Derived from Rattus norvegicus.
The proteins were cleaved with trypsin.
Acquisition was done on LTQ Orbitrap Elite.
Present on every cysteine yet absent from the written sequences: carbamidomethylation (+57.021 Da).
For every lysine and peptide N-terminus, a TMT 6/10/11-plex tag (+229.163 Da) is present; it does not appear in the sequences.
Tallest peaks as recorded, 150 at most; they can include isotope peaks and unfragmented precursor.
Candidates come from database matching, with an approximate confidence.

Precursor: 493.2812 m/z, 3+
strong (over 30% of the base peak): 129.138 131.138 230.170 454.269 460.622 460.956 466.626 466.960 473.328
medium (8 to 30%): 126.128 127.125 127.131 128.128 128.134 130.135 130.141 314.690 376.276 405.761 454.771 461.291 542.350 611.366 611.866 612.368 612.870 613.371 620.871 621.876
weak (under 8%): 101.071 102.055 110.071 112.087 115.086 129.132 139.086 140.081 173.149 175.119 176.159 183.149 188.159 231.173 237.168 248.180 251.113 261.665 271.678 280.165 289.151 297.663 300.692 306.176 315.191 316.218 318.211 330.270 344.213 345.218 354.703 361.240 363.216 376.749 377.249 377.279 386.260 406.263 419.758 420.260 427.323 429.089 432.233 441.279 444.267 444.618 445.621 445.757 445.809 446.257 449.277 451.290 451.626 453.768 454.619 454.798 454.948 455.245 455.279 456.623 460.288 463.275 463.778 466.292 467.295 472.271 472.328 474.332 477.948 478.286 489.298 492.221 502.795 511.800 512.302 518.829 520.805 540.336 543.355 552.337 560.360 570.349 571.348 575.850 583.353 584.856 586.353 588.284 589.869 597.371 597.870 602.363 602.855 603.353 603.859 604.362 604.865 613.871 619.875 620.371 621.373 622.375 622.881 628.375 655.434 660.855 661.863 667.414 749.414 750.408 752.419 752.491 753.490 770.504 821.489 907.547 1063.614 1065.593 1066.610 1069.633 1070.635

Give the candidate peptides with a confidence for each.
NQRPLS[+79.9663]PK (0.99)

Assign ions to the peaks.
101.07 imm. Q | 112.09 imm. R-NH3 | 126.13 reporter | 127.13 reporter | 127.13 reporter | 128.13 reporter | 128.13 reporter | 129.13 reporter | 129.14 reporter | 130.14 reporter | 130.14 reporter | 131.14 reporter | 230.17 whole tag | 231.17 whole tag iso1 | 237.17 y2²⁺ | 271.68 y3-H3PO4²⁺ | 306.18 b3-NH3²⁺ | 314.69 b3²⁺ | 315.19 b3²⁺ iso1 | 316.22 a1 | 344.21 b1 | 345.22 b1 iso1 | 354.70 b4-NH3²⁺ | 363.22 b4²⁺ | 376.28 y1 | 376.75 y5-H3PO4²⁺ | 377.25 y5-H3PO4²⁺ iso1 | 377.28 y1 iso1 | 419.76 b5²⁺ | 420.26 b5²⁺ iso1 | 454.80 y6-H3PO4²⁺ | 455.25 b2-NH3 | 460.62 precursor-H3PO4³⁺ | 460.96 precursor-H3PO4³⁺ iso1 | 461.29 precursor-H3PO4³⁺ iso2 | 472.27 b2 | 473.33 y2 | 474.33 y2 iso1 | 502.80 b7-H3PO4²⁺ | 518.83 y7-H3PO4²⁺ | 542.35 y3-H3PO4 | 543.36 y3-H3PO4 iso1 | 628.38 b3 | 655.43 y4-H3PO4 | 752.49 y5-H3PO4 | 753.49 y5-H3PO4 iso1 | 821.49 b5-NH3

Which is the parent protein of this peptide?
Similar to expressed sequence AW413625 (Predicted) (Fam111a, A6I0E1), residues 57 to 64.

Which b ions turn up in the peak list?
b1, b2, b3, b4 and b5.

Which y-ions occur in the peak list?
y1 and y2.